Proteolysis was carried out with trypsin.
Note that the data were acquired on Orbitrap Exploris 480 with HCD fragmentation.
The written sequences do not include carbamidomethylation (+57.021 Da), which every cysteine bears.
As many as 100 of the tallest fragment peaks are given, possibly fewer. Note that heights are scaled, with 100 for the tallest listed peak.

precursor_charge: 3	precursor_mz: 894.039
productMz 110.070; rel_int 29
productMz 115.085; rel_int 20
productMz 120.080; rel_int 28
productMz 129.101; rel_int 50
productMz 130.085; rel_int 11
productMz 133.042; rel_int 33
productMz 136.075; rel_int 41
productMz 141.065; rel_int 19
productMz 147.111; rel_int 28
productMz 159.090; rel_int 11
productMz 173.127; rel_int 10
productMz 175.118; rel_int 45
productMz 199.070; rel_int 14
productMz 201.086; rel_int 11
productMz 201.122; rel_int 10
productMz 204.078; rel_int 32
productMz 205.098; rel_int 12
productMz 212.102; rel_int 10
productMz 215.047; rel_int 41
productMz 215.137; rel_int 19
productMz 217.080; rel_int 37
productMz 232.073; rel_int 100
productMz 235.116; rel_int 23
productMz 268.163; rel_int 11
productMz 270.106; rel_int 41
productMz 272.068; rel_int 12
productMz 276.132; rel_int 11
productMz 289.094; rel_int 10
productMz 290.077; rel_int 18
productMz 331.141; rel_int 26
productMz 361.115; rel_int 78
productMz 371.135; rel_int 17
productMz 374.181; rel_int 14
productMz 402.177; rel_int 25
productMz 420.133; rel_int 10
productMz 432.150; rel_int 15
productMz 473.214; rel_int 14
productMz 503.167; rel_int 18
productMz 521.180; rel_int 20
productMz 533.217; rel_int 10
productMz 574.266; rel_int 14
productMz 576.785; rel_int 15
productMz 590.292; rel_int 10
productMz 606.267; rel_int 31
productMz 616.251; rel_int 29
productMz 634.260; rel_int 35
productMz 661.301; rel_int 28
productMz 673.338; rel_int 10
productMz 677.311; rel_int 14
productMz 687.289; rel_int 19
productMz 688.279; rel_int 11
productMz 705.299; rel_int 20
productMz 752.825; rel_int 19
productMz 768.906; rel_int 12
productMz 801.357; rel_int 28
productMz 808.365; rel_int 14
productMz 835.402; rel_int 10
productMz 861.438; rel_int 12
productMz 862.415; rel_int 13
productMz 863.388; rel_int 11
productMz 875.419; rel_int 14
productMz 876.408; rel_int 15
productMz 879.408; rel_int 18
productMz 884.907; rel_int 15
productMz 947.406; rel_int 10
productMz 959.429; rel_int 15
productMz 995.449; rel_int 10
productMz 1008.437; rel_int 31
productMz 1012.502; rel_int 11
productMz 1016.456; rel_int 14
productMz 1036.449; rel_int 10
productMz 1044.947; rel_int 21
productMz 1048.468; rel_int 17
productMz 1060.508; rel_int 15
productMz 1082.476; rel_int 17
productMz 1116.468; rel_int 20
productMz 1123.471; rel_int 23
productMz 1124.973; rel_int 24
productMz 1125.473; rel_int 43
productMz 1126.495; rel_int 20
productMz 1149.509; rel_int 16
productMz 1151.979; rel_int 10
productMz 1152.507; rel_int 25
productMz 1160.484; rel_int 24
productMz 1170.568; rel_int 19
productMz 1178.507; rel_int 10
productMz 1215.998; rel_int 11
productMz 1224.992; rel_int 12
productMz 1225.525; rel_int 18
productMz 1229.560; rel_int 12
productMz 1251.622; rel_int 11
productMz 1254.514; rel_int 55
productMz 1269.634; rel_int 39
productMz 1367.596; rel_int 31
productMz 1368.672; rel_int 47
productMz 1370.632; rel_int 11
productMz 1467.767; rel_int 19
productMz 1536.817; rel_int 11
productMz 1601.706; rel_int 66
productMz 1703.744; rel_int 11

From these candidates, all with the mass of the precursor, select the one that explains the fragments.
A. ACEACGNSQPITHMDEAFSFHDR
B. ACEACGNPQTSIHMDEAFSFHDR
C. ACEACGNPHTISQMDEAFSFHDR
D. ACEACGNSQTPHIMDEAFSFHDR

Answer: D, ACEACGNSQTPHIMDEAFSFHDR.

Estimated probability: 0.99
Peak annotations: [(110.070, "imm H"), (120.080, "imm F"), (133.042, "imm C(cam)"), (175.118, "y1"), (204.078, "a2"), (205.098, "y3-H2O++"), (232.073, "b2"), (289.094, "internal ACG"), (361.115, "b3"), (432.150, "b4"), (574.266, "y4"), (661.301, "y5"), (752.825, "y12++"), (801.357, "y13++"), (808.365, "y6"), (879.408, "y7"), (959.429, "y16++"), (1008.437, "y8"), (1016.456, "y17++"), (1036.449, "y18-NH3++"), (1044.947, "y18++"), (1116.468, "y19-NH3++"), (1123.471, "y9"), (1124.973, "y19++"), (1125.473, "y19++ isotope"), (1151.979, "y20-NH3++"), (1160.484, "y20++"), (1215.998, "y21-H2O++"), (1224.992, "y21++"), (1254.514, "y10"), (1367.596, "y11"), (1601.706, "y13")]